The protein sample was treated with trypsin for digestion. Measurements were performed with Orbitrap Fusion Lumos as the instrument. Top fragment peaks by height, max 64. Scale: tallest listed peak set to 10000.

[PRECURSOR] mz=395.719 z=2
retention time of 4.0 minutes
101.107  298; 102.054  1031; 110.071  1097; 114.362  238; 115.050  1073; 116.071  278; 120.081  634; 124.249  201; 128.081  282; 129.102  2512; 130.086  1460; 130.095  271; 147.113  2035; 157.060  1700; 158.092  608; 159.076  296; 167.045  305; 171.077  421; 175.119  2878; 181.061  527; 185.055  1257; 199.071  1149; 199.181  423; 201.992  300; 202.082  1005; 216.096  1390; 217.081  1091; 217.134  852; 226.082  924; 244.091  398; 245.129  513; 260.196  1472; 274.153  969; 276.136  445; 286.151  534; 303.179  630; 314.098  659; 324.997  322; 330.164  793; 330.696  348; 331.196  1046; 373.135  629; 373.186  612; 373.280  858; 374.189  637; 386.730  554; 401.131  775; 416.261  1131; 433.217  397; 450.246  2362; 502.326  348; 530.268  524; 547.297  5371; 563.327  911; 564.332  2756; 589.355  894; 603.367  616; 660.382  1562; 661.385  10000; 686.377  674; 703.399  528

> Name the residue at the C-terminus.
K, lysine.

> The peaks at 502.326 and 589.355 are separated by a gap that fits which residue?
Observed difference: 87.029. Matching residue: serine (S). Residue mass: 87.032.

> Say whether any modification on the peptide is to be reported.
Negative.

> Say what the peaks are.
y1 147.113, y2 260.196, y3 373.280, y4 502.326, y5 589.355, y6 703.399, b2 202.082, y1-H2O 129.102, y1-NH3 130.086, y6-NH3 686.377, b2-NH3 185.055, b4-NH3 401.131, imm(K) 101.107, imm(E) 102.054

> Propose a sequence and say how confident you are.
{"SNSEILK": 0.99}

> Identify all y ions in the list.
y1, y2, y3, y4, y5 and y6.

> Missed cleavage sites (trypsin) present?
No, none.